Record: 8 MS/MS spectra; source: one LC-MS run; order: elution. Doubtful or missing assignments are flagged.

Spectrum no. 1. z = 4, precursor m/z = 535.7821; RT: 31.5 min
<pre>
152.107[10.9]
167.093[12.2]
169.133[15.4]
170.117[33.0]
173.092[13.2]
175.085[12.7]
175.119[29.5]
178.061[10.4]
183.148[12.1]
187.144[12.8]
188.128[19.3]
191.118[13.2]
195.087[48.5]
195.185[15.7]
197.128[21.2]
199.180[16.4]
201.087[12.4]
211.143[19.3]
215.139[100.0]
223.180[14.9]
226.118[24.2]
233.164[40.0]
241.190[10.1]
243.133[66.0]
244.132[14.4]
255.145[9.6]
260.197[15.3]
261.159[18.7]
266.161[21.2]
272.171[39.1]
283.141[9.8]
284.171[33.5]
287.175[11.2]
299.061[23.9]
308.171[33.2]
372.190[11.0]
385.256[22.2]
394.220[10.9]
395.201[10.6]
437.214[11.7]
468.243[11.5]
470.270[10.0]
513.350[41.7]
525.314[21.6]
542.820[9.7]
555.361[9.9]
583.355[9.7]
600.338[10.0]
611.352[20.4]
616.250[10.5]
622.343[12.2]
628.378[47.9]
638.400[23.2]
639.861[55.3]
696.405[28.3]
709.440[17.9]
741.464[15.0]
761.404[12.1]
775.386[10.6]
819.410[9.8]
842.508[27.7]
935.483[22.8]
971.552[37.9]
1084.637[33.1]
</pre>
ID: IELFAN(deam)GKDEANQALLQHK
ID confidence: more likely than not
Other contenders: IELFANGKDEAN(deam)QALLQHK - less likely; IELFANGKDEANQ(deam)ALLQHK - less likely
Too few site-determining ions to place the modification firmly.
Peak identities for the leading candidate: a2 at 215.139 | b2 at 243.133 | y2-H2O at 266.161 | y2 at 284.171 | internal-AN(deam)GK at 372.190 | y3-H2O at 394.220 | y3-NH3 at 395.201 | y4 at 525.314 | y5 at 638.400 | y6 at 709.440 | y14-NH3++ at 775.386 | y15++ at 819.410

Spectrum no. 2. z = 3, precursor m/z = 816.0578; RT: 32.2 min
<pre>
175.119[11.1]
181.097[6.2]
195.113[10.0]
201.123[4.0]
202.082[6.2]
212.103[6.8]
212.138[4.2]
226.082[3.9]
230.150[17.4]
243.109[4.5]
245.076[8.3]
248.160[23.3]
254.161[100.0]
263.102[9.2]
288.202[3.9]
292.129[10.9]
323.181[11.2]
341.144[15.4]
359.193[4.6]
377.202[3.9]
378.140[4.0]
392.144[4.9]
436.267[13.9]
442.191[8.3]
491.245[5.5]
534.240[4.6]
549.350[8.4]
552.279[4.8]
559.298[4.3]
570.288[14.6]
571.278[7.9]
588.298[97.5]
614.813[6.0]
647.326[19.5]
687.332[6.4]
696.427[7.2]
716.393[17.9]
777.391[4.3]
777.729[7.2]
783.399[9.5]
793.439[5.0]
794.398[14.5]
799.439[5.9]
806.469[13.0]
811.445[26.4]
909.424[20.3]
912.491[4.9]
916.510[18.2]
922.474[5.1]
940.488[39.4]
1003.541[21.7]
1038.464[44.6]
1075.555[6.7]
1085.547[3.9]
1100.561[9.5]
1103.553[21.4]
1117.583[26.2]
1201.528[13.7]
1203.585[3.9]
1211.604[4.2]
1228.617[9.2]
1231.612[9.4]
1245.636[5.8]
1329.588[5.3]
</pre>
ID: RPS(ph)LLFDEYQNSVTKPNETK
ID confidence: almost certain
Formula: C104H165N28O38P; Monoisotopic mass: 2445.1577 Da; Precursor mass error: -2.5 ppm; Share of listed intensity explained: 85%; Protein: Inactive deaminase YJL070C (YJL070C, P40361); Taxon: Saccharomyces cerevisiae
Peak identities: internal-VT at 201.123 | internal-NS at 202.082 | internal-PN at 212.103 | y2-H2O at 230.150 | internal-QN at 243.109 | internal-DE at 245.076 | y2 at 248.160 | b2 at 254.161 | internal-FD at 263.102 | internal-YQ at 292.129 | b3-H3PO4 at 323.181 | internal-PNE at 341.144 | y3-H2O at 359.193 | y3 at 377.202 | internal-PS(ph)L at 378.140 | internal-FDE at 392.144 | b4-H3PO4 at 436.267 | internal-PNET at 442.191 | y4 at 491.245 | b4 at 534.240 | b5-H3PO4 at 549.350 | b9-H3PO4++ at 552.279 | y10++ at 559.298 | y5-H2O at 570.288 | y5 at 588.298 | y11-NH3++ at 614.813 | b5 at 647.326 | y6 at 716.393 | prec-H3PO4+++ at 783.399 | b6 at 794.398 | b7-H3PO4 at 811.445 | b7 at 909.424 | y8 at 916.510 | b8-H3PO4 at 940.488 | y9 at 1003.541 | b8 at 1038.464 | y10-NH3 at 1100.561 | b9-H3PO4 at 1103.553 | y10 at 1117.583 | b9 at 1201.528 | y11-NH3 at 1228.617 | b10-H3PO4 at 1231.612 | y11 at 1245.636 | b10 at 1329.588

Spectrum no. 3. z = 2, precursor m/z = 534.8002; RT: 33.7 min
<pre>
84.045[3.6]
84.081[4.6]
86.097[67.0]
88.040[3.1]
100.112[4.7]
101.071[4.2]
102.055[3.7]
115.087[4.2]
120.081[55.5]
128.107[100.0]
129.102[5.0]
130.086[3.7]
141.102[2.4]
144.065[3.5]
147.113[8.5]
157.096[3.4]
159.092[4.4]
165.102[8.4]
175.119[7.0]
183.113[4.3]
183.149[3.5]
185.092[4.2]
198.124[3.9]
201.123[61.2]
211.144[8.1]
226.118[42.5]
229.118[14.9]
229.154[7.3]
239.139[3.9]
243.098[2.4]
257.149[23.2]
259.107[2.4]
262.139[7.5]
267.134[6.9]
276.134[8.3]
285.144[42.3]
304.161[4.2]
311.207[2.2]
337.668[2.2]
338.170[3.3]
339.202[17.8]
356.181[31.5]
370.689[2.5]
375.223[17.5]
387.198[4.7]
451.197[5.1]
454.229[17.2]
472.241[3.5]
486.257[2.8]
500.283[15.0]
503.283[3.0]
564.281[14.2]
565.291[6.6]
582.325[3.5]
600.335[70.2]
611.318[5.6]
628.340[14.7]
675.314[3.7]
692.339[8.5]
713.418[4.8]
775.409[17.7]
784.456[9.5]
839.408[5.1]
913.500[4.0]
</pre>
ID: (ac)-IEAIPQIDK
ID confidence: highly likely
Formula: C48H81N11O16; Monoisotopic mass: 1067.5863 Da; Precursor mass error: -0.4 ppm; Share of listed intensity explained: 71%; Protein: Glutathione S-transferase class-mu 26 kDa isozyme (P08515); Taxon: Schistosoma japonicum
Peak identities: E-H2O immonium at 84.045 | K-NH3 immonium at 84.081 | L/I immonium at 86.097 | D immonium at 88.040 | Q immonium at 101.071 | E immonium at 102.055 | a1 at 128.107 | y1-H2O at 129.102 | y1-NH3 at 130.086 | y1 at 147.113 | internal-IP-CO at 183.149 | internal-PQ-CO at 198.124 | internal-ID-CO at 201.123 | internal-IP at 211.144 | internal-PQ at 226.118 | internal-ID at 229.118 | a2 at 257.149 | y2 at 262.139 | b2-H2O at 267.134 | b2 at 285.144 | b3-H2O at 338.170 | internal-IPQ at 339.202 | b3 at 356.181 | y3 at 375.223 | internal-PQID at 454.229 | y4-NH3 at 486.257 | y4 at 503.283 | y5-H2O at 582.325 | y5 at 600.335 | y6 at 713.418 | y7 at 784.456 | y8 at 913.500

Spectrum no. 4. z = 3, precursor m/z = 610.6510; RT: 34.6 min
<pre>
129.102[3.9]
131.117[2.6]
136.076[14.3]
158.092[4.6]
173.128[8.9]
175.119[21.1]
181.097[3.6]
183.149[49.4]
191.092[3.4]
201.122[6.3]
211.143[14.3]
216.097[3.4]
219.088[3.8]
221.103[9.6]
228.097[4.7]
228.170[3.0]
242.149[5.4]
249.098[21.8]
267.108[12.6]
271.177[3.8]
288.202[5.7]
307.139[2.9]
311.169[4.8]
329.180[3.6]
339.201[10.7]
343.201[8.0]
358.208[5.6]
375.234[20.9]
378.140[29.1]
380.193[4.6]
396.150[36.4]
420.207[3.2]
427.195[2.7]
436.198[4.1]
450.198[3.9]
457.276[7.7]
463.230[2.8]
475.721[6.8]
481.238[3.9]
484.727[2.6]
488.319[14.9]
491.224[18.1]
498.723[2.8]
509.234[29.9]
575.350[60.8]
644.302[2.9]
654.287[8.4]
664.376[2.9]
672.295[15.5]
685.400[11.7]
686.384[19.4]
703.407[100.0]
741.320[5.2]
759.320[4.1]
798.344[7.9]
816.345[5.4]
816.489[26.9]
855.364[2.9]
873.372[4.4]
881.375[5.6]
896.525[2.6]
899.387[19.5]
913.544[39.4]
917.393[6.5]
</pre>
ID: (ac)-SHEIYSGTPIQSISLR
ID confidence: highly likely
Formula: C80H128N22O27; Monoisotopic mass: 1828.9319 Da; Precursor mass error: -0.4 ppm; Share of listed intensity explained: 90%; Protein: Histone-lysine N-methyltransferase, H3 lysine-79 specific (DOT1, Q04089); Taxon: Saccharomyces cerevisiae
Peak identities: Y immonium at 136.076 | y1-NH3 at 158.092 | internal-SI-CO at 173.128 | y1 at 175.119 | internal-PI-CO at 183.149 | internal-SI at 201.122 | internal-PI at 211.143 | internal-QS at 216.097 | internal-IQ at 242.149 | b2-H2O at 249.098 | b2 at 267.108 | y2-NH3 at 271.177 | y2 at 288.202 | internal-IQS-H2O at 311.169 | internal-IQS at 329.180 | internal-PIQ at 339.201 | y6-H2O++ at 343.201 | y3-NH3 at 358.208 | y3 at 375.234 | b3-H2O at 378.140 | internal-HEI at 380.193 | b3 at 396.150 | b8-H2O++ at 450.198 | y8++ at 457.276 | a4 at 481.238 | y4 at 488.319 | b4-H2O at 491.224 | b9-H2O++ at 498.723 | b4 at 509.234 | y5 at 575.350 | a5 at 644.302 | b5-H2O at 654.287 | b5 at 672.295 | y6-H2O at 685.400 | y6-NH3 at 686.384 | y6 at 703.407 | b6-H2O at 741.320 | b7-H2O at 798.344 | b7 at 816.345 | y7 at 816.489 | y8-NH3 at 896.525 | b8-H2O at 899.387 | y8 at 913.544 | b8 at 917.393

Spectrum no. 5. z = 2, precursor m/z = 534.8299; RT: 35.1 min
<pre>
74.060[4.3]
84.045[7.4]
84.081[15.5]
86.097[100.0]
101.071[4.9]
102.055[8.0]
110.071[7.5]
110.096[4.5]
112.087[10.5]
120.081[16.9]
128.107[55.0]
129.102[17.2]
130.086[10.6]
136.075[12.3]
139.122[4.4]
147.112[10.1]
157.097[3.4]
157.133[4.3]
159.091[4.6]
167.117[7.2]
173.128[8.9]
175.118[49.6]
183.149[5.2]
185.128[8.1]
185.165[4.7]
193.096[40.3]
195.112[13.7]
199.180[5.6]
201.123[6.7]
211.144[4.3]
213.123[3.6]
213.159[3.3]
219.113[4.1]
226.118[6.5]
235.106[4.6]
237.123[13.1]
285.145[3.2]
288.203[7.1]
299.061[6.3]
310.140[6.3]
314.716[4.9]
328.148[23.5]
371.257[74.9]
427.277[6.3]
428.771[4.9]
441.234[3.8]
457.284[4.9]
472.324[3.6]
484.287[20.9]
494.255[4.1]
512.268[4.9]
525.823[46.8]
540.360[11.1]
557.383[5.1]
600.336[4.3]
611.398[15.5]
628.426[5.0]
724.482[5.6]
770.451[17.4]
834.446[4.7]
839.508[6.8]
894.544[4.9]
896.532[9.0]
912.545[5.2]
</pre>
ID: (ac)-LGDLALLRR
ID confidence: highly likely
Formula: C47H85N15O13; Monoisotopic mass: 1067.6451 Da; Precursor mass error: +0.1 ppm; Share of listed intensity explained: 60%; Protein: Protein SSD1 (SSD1, P24276); Taxon: Saccharomyces cerevisiae
Peak identities: L/I immonium at 86.097 | R-NH3 immonium at 112.087 | a1 at 128.107 | y1 at 175.118 | a2 at 185.128 | b2-H2O at 195.112 | b2 at 213.123 | b3-H2O at 310.140 | y5++ at 314.716 | b3 at 328.148 | y6++ at 371.257 | y3-NH3 at 427.277 | y7++ at 428.771 | b4 at 441.234 | y8++ at 457.284 | b5-H2O at 494.255 | b5 at 512.268 | prec-H2O++ at 525.823 | y4-NH3 at 540.360 | y4 at 557.383 | y5-NH3 at 611.398 | y5 at 628.426 | y6-NH3 at 724.482 | y7-NH3 at 839.508 | b8 at 894.544 | y8-NH3 at 896.532

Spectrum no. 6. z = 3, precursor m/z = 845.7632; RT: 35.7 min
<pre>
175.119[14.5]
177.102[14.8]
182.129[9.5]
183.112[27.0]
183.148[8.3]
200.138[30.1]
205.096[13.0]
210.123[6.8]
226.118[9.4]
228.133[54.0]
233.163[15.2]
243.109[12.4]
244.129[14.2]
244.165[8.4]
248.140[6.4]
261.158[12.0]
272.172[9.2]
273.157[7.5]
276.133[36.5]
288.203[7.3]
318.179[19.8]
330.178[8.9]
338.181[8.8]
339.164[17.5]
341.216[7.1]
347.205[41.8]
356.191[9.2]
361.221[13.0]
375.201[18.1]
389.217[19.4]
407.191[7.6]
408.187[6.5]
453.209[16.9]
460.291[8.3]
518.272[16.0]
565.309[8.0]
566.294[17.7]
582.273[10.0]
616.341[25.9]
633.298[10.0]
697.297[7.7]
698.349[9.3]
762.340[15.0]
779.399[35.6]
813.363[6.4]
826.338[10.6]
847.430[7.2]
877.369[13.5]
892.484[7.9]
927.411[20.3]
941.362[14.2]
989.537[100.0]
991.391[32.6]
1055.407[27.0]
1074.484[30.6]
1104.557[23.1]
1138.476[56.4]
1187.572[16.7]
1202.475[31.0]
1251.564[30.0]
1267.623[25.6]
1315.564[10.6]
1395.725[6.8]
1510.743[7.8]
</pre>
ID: QVQNLLEEAN(deam)KYDPIYGSSLPR
ID confidence: highly likely
Formula: C112H175N29O38; Monoisotopic mass: 2534.2653 Da; Precursor mass error: +1.0 ppm; Share of listed intensity explained: 38%; Protein: Histone-lysine N-methyltransferase, H3 lysine-79 specific (DOT1, Q04089); Taxon: Saccharomyces cerevisiae
Peak identities: y1 at 175.119 | a2 at 200.138 | b2-H2O at 210.123 | b2 at 228.133 | y2 at 272.172 | b3-H2O at 338.181 | b3-NH3 at 339.164 | internal-NLL at 341.216 | b3 at 356.191 | internal-N(deam)KY at 407.191 | b4-NH3 at 453.209 | b5-H2O at 565.309 | b5-NH3 at 566.294 | y6 at 616.341 | y7 at 779.399 | y8 at 892.484 | y9 at 989.537 | y10 at 1104.557 | y11 at 1267.623 | y12 at 1395.725 | y13 at 1510.743

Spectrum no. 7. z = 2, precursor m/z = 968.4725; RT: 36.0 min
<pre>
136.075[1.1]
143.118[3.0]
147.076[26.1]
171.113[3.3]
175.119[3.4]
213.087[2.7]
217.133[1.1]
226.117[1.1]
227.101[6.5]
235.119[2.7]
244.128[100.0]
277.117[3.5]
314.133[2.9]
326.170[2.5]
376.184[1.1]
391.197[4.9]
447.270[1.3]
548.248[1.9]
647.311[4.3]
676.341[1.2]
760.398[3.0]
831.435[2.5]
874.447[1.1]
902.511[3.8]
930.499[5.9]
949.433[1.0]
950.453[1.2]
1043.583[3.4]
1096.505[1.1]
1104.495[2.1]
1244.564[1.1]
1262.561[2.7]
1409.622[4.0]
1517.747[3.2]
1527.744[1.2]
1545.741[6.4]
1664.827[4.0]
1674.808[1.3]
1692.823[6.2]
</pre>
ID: GILPDTPHVINDDSAFPQ
ID confidence: highly likely
Formula: C86H130N22O29; Monoisotopic mass: 1934.9374 Da; Precursor mass error: -3.6 ppm; Share of listed intensity explained: 88%; Protein: DUB-associated factor 1 (DUF1, Q99247); Taxon: Saccharomyces cerevisiae
Peak identities: a2 at 143.118 | y1 at 147.076 | b2 at 171.113 | internal-PD at 213.087 | y2-H2O at 226.117 | y2-NH3 at 227.101 | internal-PH at 235.119 | y2 at 244.128 | internal-PDT at 314.133 | internal-LPD at 326.170 | y3 at 391.197 | internal-PHVI at 447.270 | internal-PDTPH at 548.248 | internal-PDTPHV at 647.311 | internal-PHVIND at 676.341 | b8 at 831.435 | a9 at 902.511 | b9 at 930.499 | b10 at 1043.583 | a15 at 1517.747 | b15-H2O at 1527.744 | b15 at 1545.741 | a16 at 1664.827 | b16-H2O at 1674.808 | b16 at 1692.823

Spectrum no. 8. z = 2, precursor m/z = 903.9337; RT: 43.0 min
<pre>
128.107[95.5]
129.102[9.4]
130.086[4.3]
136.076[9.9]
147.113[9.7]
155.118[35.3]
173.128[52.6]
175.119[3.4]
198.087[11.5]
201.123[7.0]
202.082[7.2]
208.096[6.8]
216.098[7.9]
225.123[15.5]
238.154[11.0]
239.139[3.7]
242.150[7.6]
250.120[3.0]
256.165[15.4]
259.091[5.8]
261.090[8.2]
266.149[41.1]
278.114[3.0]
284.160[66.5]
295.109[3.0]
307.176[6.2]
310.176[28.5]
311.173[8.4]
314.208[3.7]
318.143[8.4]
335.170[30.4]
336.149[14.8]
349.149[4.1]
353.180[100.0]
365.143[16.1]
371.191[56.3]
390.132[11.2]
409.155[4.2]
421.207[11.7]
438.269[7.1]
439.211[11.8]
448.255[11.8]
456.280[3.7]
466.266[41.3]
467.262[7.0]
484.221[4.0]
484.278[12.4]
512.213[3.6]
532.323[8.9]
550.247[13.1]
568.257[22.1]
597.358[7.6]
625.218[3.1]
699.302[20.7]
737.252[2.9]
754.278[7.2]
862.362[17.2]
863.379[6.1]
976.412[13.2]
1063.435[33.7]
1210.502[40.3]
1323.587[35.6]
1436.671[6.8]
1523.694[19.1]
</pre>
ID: (ac)-LQSILFSNYMEEYK
ID confidence: highly likely
Formula: C83H123N17O26S; Monoisotopic mass: 1805.8546 Da; Precursor mass error: -1.0 ppm; Share of listed intensity explained: 80%; Protein: Histone-lysine N-methyltransferase, H3 lysine-79 specific (DOT1, Q04089); Taxon: Saccharomyces cerevisiae
Peak identities: a1 at 128.107 | y1-H2O at 129.102 | y1-NH3 at 130.086 | Y immonium at 136.076 | y1 at 147.113 | internal-SI-CO at 173.128 | internal-QS-H2O at 198.087 | internal-SI at 201.123 | internal-SN at 202.082 | internal-QS at 216.098 | internal-NY-CO at 250.120 | a2 at 256.165 | internal-EE at 259.091 | internal-ME at 261.090 | b2-H2O at 266.149 | internal-NY at 278.114 | b2 at 284.160 | internal-YM at 295.109 | y2 at 310.176 | internal-SIL at 314.208 | internal-FSN at 349.149 | b3-H2O at 353.180 | internal-SNY at 365.143 | b3 at 371.191 | internal-MEE at 390.132 | internal-NYM at 409.155 | y3-H2O at 421.207 | a4 at 456.280 | b4-H2O at 466.266 | b4 at 484.278 | internal-FSNY at 512.213 | y4-H2O at 550.247 | y4 at 568.257 | b5 at 597.358 | y5 at 699.302 | y6 at 862.362 | y7 at 976.412 | y8 at 1063.435 | y9 at 1210.502 | y10 at 1323.587 | y11 at 1436.671 | y12 at 1523.694

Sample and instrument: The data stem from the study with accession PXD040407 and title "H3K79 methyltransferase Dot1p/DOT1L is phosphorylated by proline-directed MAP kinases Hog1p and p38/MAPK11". Source organism: Saccharomyces cerevisiae. Experimental condition: material: purified Dot1p protein (gel band). Proteolysis was carried out with trypsin. Note that the instrument was Q Exactive HF.